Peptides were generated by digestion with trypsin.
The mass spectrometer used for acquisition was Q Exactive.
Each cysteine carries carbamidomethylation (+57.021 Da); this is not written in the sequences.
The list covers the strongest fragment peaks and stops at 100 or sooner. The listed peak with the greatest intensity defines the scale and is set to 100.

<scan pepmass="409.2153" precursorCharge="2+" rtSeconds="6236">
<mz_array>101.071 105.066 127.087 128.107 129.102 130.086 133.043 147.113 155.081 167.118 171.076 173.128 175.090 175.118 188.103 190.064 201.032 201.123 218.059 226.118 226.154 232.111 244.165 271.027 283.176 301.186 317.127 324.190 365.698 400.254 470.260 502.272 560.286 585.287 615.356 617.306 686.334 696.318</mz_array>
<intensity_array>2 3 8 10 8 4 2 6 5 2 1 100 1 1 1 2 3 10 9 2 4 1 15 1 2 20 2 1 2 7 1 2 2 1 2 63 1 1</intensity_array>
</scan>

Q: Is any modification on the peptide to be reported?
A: No reportable modification.

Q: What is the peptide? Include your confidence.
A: SIGCVGPK
Match confidence: 99%
Close rivals: none

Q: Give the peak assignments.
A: 173.128: a(2), 617.306: y(6), 301.186: y(3), 244.165: y(2), 201.123: b(2), 218.059: int(GC), 127.087: int(GP-CO), 129.102: y(1)-H2O, 400.254: y(4), 147.113: y(1), 155.081: int(GP), 226.154: y(2)-H2O, 130.086: y(1)-NH3, 560.286: y(5), 365.698: y(7)(2+), 317.127: int(GCV), 133.043: imm. C(cam), 283.176: y(3)-H2O, 190.064: int(GC-CO)

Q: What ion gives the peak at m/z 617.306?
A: Peak at m/z 617.306, assigned y(6): the last 6 residues (GCVGPK), charge 1+.

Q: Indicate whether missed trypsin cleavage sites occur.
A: No.

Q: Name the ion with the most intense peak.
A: For m/z 173.128, the assignment is a(2): the first 2 residues (SI), charge 1+, minus CO.

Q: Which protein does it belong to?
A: Macrophage migration inhibitory factor homolog (Bm1_28435, P91850), residues 64 to 71 (shared; other genes: 1).